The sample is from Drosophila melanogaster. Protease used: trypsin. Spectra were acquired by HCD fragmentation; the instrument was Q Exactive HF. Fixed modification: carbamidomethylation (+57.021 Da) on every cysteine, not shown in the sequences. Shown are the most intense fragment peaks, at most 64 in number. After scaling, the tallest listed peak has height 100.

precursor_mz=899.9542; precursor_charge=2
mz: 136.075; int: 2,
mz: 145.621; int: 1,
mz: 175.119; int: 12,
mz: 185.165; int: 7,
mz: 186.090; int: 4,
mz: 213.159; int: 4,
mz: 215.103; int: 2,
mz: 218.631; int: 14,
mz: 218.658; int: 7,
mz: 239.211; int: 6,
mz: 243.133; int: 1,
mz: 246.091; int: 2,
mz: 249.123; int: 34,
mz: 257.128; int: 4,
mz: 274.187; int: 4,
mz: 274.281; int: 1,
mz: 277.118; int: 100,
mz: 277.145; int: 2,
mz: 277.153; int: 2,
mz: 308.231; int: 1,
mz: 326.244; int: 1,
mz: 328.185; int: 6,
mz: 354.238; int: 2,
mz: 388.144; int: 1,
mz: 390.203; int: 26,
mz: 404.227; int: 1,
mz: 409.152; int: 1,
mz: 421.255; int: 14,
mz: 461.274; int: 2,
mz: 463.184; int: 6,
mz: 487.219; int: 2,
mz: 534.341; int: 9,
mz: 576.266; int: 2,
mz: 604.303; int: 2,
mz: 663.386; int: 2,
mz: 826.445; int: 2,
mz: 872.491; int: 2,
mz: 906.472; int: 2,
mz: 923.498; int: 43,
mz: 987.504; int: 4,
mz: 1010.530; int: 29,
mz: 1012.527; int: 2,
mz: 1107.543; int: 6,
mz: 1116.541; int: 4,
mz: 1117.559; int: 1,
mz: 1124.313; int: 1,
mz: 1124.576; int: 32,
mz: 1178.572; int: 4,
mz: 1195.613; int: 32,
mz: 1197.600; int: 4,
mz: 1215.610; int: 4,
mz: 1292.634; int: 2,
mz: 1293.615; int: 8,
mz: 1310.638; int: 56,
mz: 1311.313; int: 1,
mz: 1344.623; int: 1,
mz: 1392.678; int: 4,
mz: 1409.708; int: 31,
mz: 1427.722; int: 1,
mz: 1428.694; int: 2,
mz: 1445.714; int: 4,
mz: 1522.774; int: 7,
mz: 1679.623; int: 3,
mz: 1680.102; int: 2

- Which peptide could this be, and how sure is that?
  FEIVDANSPYEIFVR (99%)

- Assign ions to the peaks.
  136.075 Imm-Y; 175.119 y1; 185.165 int IV-CO; 213.159 int IV; 215.103 int VD; 243.133 int EI; 249.123 a2; 274.187 y2; 277.118 b2; 328.185 int IVD; 388.144 int DANS; 390.203 b3; 404.227 y3-NH3; 421.255 y3; 534.341 y4; 604.303 b5; 663.386 y5; 826.445 y6; 906.472 y7-NH3; 923.498 y7; 1010.530 y8; 1107.543 y9-NH3; 1124.576 y9; 1178.572 y10-NH3; 1195.613 y10; 1292.634 y11-H2O; 1293.615 y11-NH3; 1310.638 y11; 1392.678 y12-NH3; 1409.708 y12

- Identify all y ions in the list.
  y1, y2, y3, y4, y5, y6, y7, y8, y9, y10, y11 and y12.